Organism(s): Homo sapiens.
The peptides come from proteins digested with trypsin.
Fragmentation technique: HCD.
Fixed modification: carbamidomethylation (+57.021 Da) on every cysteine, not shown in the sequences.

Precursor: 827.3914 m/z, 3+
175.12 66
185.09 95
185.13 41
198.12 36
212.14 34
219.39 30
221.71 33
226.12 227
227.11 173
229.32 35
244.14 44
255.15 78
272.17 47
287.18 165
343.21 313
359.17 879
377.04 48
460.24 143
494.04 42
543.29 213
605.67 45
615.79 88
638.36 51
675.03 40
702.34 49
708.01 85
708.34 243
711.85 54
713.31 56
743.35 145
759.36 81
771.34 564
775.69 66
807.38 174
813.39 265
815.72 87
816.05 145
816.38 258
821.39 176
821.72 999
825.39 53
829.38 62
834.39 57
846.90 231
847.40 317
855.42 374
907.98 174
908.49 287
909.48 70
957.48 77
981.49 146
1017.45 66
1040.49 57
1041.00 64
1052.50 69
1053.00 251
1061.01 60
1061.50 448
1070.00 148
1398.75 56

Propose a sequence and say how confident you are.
{"SRDPWEPPREGREESEAEAPR": "confident, 99%"}

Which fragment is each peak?
y1 at 175.12, b2-NH3 at 227.11, b2 at 244.14, y2-NH3 at 255.15, y2 at 272.17, y3 at 343.21, b3 at 359.17, y5 at 543.29, y11²⁺ at 615.79, y18³⁺ at 708.01, a6 at 743.35, y7 at 759.36, b6 at 771.34, precursor-H2O³⁺ at 821.39, precursor-NH3³⁺ at 821.72, y15-NH3²⁺ at 846.90, y15-NH3²⁺ iso1 at 847.40, y15²⁺ at 855.42, y9 at 1017.45, y18-H2O²⁺ at 1052.50, y18-NH3²⁺ at 1053.00, y18²⁺ at 1061.50